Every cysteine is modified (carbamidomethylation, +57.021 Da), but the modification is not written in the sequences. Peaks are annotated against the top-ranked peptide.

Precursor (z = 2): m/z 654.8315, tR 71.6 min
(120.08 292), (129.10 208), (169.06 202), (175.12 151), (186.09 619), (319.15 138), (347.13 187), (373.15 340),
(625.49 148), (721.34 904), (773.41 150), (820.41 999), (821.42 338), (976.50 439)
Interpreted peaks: 175.12: y1 +R; 721.34: y7; 820.41: y8 +V; 976.50: y10 +GV; 186.09: b2 +AN; 169.06: b2-17; 373.15: b4-17; 120.08: F immonium
Likeliest peptide: ANFGVVGMAVMGR
Match confidence: strong, 90%
Lower-ranked matches: none
Modified residues: none
Theoretical neutral mass: 1307.6478 Da
Mass error: +0.5 ppm
Matched intensity: 77%
Backbone bonds with an ion: 5 of 12
From protein: 6-phosphogluconate dehydrogenase, decarboxylating (gnd, A0A0H2ZLA5)
Position in protein: 4-16
Neutral mass: 1307.648 Da
Order not fixed by the main ion series: A1-N2, G4-V5, G7-G12

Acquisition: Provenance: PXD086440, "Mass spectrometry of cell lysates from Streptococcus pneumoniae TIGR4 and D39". Species listed for the study: Streptococcus pneumoniae TIGR4 and Streptococcus pneumoniae D39. Recorded for this sample: strain: D39; genotype: wild type; material: cell lysate; extract: size-exclusion fractions 4-5, >10 kDa, SDS-PAGE band. Proteins were subjected to digestion with trypsin. Source instrument: Q Exactive HF.